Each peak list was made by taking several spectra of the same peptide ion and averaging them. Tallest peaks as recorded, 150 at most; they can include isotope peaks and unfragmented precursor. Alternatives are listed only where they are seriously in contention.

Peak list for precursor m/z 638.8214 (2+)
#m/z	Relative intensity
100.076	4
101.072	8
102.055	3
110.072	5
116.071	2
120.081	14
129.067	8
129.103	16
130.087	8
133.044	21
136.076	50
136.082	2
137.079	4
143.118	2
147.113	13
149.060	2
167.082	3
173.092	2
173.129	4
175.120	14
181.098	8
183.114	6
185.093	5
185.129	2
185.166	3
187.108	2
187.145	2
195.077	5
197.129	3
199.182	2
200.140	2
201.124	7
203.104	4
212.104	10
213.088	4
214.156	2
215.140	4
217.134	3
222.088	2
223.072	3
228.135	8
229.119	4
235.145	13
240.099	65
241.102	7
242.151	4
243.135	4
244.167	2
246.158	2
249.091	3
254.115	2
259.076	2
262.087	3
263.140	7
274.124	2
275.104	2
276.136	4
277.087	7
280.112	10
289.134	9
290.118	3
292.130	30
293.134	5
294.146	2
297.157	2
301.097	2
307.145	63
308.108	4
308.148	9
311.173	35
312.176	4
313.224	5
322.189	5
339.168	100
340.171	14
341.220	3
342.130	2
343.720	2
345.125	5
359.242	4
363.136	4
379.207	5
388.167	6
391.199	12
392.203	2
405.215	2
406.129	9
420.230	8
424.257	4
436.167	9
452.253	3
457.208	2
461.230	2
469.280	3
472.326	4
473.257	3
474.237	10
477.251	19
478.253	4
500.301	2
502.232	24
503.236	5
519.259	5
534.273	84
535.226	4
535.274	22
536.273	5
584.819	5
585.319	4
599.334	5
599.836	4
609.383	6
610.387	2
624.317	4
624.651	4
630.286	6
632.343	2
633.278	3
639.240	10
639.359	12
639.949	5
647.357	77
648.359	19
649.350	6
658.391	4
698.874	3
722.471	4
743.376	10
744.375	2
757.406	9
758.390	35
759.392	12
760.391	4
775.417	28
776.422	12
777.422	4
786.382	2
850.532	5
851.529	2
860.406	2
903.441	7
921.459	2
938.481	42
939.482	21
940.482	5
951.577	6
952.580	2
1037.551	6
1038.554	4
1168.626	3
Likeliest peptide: Q(-17.03)QVYQLGGIC(+57.02)K
Est. probability: 99%
PTMs: cyclisation to pyroglutamate on Q1 and carbamidomethylation on C10
Elemental formula: C56H89N15O17S
Theoretical neutral mass: 1275.6282 Da
Matched intensity: 74%
Bonds covered: 9 of 10
From protein: Plakophilin-1 (PKP1, Q13835)
Protein positions: 281-291
Taxon: Homo sapiens
Peaks accounted for:
* 101.072 = immonium Q
* 129.103 = y1-H2O
* 130.087 = y1-NH3
* 133.044 = immonium C(cam)
* 136.076 = immonium Y
* 137.079 = immonium Y M+1
* 147.113 = y1
* 200.140 = internal QV-CO
* 212.104 = a2
* 214.156 = internal QL-CO
* 222.088 = b2-H2O
* 223.072 = b2-NH3
* 228.135 = internal QV
* 235.145 = internal VY-CO
* 240.099 = b2
* 241.102 = b2 M+1
* 242.151 = internal QL
* 263.140 = internal VY
* 274.124 = internal IC(+57.02)
* 289.134 = y2-H2O
* 290.118 = y2-NH3
* 292.130 = internal YQ
* 293.134 = internal YQ M+1
* 307.145 = y2
* 308.148 = y2 M+1
* 311.173 = a3
* 312.176 = a3 M+1
* 339.168 = b3
* 340.171 = b3 M+1
* 341.220 = internal LGGI
* 388.167 = internal GGIC(+57.02)
* 391.199 = internal QVY
* 392.203 = internal QVY M+1
* 405.215 = internal YQL
* 420.230 = y3
* 461.230 = y8-NH3++
* 474.237 = a4
* 477.251 = y4
* 478.253 = y4 M+1
* 502.232 = b4
* 503.236 = b4 M+1
* 519.259 = internal QVYQ
* 534.273 = y5
* 535.274 = y5 M+1
* 536.273 = y5 M+2
* 630.286 = b5
* 647.357 = y6
* 648.359 = y6 M+1
* 743.376 = b6
* 744.375 = b6 M+1
* 758.390 = y7-NH3
* 759.392 = y7-NH3 M+1
* 760.391 = y7-NH3 M+2
* 775.417 = y7
* 776.422 = y7 M+1
* 777.422 = y7 M+2
* 921.459 = y8-NH3
* 938.481 = y8
* 939.482 = y8 M+1
* 940.482 = y8 M+2
* 1037.551 = y9
* 1038.554 = y9 M+1

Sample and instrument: Taxon: Homo sapiens. Fragmentation mode: HCD.